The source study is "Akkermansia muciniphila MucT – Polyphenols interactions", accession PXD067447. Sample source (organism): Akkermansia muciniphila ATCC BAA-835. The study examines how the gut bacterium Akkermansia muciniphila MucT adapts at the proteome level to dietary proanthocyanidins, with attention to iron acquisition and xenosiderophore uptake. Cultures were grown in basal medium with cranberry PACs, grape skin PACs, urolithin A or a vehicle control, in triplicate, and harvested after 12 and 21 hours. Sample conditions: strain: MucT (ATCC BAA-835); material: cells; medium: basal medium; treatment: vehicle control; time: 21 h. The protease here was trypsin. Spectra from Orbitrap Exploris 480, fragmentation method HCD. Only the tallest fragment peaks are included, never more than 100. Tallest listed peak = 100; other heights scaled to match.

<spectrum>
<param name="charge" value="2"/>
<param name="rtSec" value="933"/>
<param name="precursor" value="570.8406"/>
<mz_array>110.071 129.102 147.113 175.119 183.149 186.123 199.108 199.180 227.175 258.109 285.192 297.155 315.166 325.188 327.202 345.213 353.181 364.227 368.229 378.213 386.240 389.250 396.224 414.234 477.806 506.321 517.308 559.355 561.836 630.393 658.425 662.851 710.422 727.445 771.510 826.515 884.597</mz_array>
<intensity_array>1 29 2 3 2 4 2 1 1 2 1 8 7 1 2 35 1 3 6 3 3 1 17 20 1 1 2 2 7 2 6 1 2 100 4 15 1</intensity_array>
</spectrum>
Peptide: EGKVPLQTLR
Match probability: 99%
Competing matches: nothing close
Calculated monoisotopic mass: 1139.6663 Da; Mass error: +0.3 ppm; Matched intensity: 66%; Bonds covered: 8 of 9; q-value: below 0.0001; Organism: Akkermansia muciniphila; Observed mass: 1139.667 Da; Order not shown by the fragments: T8-L9
Assigned peaks:
* 175.119 = y1+
* 186.123 = internal-GK
* 285.192 = internal-GKV
* 297.155 = b3-H2O+
* 315.166 = b3+
* 364.227 = y6++
* 386.240 = a4+
* 389.250 = y3+
* 396.224 = b4-H2O+
* 414.234 = b4+
* 477.806 = y8++
* 506.321 = y9++
* 517.308 = y4+
* 561.836 = precursor-H2O++
* 630.393 = y5+
* 710.422 = y6-NH3+
* 727.445 = y6+
* 826.515 = y7+